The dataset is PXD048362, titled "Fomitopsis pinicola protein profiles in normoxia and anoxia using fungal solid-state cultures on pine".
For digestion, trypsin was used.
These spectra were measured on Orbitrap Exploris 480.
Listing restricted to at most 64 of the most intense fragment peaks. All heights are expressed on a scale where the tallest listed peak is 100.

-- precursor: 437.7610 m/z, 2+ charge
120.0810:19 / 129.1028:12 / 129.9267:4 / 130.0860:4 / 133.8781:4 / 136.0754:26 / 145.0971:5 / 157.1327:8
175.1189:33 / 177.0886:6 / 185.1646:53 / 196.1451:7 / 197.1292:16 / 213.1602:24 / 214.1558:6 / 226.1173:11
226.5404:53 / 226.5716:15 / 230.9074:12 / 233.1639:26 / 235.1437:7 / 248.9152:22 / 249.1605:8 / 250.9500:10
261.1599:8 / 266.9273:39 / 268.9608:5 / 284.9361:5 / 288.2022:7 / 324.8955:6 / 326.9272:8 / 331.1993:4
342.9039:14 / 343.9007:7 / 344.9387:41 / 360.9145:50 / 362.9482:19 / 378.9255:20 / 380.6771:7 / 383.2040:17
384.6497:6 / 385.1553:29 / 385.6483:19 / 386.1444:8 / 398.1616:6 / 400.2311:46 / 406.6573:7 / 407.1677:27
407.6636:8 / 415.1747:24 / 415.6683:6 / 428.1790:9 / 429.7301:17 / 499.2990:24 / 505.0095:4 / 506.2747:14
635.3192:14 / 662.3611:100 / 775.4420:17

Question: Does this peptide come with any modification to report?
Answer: Modifications to report: none.

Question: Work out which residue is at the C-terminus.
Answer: Arginine, written R.

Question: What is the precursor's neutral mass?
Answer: 873.507 Da, the result of (m/z minus 1.00728) times 2.

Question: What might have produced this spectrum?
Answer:
1. VLYVPQR | almost certain

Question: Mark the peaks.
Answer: 136.0754 immonium Y, 175.1189 y1+, 185.1646 a2+, 213.1602 b2+, 383.2040 y3-NH3+, 400.2311 y3+, 499.2990 y4+, 662.3611 y5+, 775.4420 y6+

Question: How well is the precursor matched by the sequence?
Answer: From the calculated m/z, 437.7609, an error of +0.2 ppm follows.

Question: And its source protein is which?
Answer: p-loop containing nucleoside triphosphate hydrolase protein (DAEQUDRAFT_728195, A0A165PFN6, Daedalea quercina), residues 81 to 87 (other genes whose proteins hold it: 1).

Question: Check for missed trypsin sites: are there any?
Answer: Zero.

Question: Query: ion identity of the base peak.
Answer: The annotation at m/z 662.3611 is y5+, which stands for the last 5 residues (YVPQR), charge 1+.